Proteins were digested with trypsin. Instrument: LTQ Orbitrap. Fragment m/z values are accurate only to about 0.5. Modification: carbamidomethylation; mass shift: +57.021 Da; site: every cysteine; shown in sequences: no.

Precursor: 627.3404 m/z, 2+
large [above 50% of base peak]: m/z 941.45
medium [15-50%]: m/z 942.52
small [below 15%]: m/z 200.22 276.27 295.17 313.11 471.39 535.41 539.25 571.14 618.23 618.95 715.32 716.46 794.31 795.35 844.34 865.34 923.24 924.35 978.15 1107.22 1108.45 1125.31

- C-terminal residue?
  Lysine (K).

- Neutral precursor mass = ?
  1252.666 Da. Working: subtract the proton mass 1.00728 from the m/z, then multiply by 2.

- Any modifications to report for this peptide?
  Yes. The peptide carries the following: acetylation on the N-terminus.

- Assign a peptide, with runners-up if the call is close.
  (ac)-AAKPEPTQLEK
Confidence: confident
Could also be: none

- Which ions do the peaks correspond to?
  m/z 313.11: b3
m/z 535.41: y9++
m/z 539.25: b5
m/z 571.14: y10++
m/z 715.32: y6
m/z 716.46: y6 isotope
m/z 865.34: b8
m/z 941.45: y8
m/z 942.52: y8 isotope

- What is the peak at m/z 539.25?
  m/z 539.25 is identified as b5, representing the first 5 residues (AAKPE), charge 1+.

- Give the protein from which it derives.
  Mitochondrial import inner membrane translocase subunit (Os03g0825400, A0A0P0W4Z7), residues 2 to 12; number of other genes with the same peptide: 1.

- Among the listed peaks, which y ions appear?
  y6, y8, y9 and y10.

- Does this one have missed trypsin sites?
  No missed sites.